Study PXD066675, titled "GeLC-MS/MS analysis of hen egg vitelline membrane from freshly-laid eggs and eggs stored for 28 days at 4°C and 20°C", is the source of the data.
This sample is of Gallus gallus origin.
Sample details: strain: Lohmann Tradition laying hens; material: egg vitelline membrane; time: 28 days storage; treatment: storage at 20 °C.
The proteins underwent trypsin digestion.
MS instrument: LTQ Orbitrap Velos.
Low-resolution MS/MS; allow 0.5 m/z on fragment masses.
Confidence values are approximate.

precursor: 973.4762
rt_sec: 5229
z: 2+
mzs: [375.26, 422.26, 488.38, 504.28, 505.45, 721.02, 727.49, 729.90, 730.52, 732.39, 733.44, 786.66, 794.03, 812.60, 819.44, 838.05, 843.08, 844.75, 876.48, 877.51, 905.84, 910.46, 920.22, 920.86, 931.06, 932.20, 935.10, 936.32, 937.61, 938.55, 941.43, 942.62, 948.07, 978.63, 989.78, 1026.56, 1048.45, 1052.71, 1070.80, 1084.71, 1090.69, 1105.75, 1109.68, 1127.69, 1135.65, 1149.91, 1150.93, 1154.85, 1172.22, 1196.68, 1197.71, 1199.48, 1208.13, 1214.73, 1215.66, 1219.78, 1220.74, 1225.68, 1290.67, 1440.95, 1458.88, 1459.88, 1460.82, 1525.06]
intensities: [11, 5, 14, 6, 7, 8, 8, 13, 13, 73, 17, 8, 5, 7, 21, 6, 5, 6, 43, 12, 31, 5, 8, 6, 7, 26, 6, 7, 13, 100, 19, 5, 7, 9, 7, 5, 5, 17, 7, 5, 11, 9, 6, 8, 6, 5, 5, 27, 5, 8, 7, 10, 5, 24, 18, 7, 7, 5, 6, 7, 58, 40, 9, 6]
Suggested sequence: TC(+57.02)LLPAAETLGSPGGVSC(+57.02)R - 99%
Elemental formula: C80H136N24O28S2 | Calculated monoisotopic mass: 1944.9397 Da | Error: -1.0 ppm | Explained intensity: 51% | Bond coverage: 10 of 18 | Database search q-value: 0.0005 | Protein match: WAP four-disulfide core domain 2 (WFDC2, A0A8V0YTD7) | Taxon: Gallus gallus | Observed mass: 1944.938 Da
Peak labels: y7 (732.39); y15 (1458.88); y9 (876.48); y15 13C (1459.88); b12 (1214.73); y8 (819.44); b12 13C (1215.66); y7 13C (733.44); b10-H2O (1052.71); b4 (488.38); y15++ (729.90); y9 13C (877.51); b3 (375.26); y11 (1090.69); b7 (727.49); b11 (1127.69); b12-H2O (1196.68); y16++ (786.66); b10 (1070.80); y12 (1219.78); y12 13C (1220.74); y4-NH3 (504.28); b11-H2O (1109.68); y13 (1290.67); y17++ (843.08); y3 (422.26)